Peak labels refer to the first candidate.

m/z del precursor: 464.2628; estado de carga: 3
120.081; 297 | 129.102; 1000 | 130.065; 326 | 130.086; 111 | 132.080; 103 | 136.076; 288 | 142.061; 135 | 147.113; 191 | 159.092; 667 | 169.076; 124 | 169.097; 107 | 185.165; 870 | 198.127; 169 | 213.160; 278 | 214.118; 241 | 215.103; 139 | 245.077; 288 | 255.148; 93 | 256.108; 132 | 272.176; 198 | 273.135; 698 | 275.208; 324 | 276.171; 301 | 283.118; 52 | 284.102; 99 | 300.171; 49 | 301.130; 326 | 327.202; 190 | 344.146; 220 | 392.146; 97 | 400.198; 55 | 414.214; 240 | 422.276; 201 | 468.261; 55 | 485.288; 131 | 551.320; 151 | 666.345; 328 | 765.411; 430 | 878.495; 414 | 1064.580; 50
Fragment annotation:
m/z 147.11: y1 +K
m/z 275.21: y2 +K
m/z 422.28: y3 +F
m/z 551.32: y4 +E
m/z 666.35: y5 +D
m/z 765.41: y6 +V
m/z 878.50: y7 +L
m/z 1064.58: y8 +W
m/z 213.16: b2 +IV
m/z 327.20: b3 +N
m/z 129.10: y1-H2O
m/z 130.09: y1-NH3
m/z 185.17: a2
m/z 214.12: internal VN
m/z 215.10: internal VD
m/z 245.08: internal DE
m/z 272.18: internal WL-CO
m/z 273.14: internal NW-CO
m/z 276.17: internal FK
m/z 300.17: internal WL
m/z 301.13: internal NW
m/z 344.15: internal VDE
m/z 392.15: internal DEF
m/z 400.20: internal VNW
m/z 414.21: internal NWL
m/z 120.08: immonium F
m/z 159.09: immonium W
Call: IVNWLVDEFKK - secure, 99%
Modified residues: none
Chemical formula: C67H103N15O17
Monoisotopic mass: 1389.7656 Da
Mass error: +0.7 ppm
Matched intensity: 82%
Cleavages seen: 9 of 10
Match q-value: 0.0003
Protein's organism: Treponema denticola
Precursor neutral mass: 1389.767 Da
Order not shown by the fragments: I1-V2

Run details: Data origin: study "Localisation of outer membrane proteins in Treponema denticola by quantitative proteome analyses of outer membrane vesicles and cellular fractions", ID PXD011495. The sample was taken from Treponema denticola ATCC 35405. Experimental condition: strain: ATCC 35405. The digesting enzyme was trypsin. The peptides were measured on Q Exactive.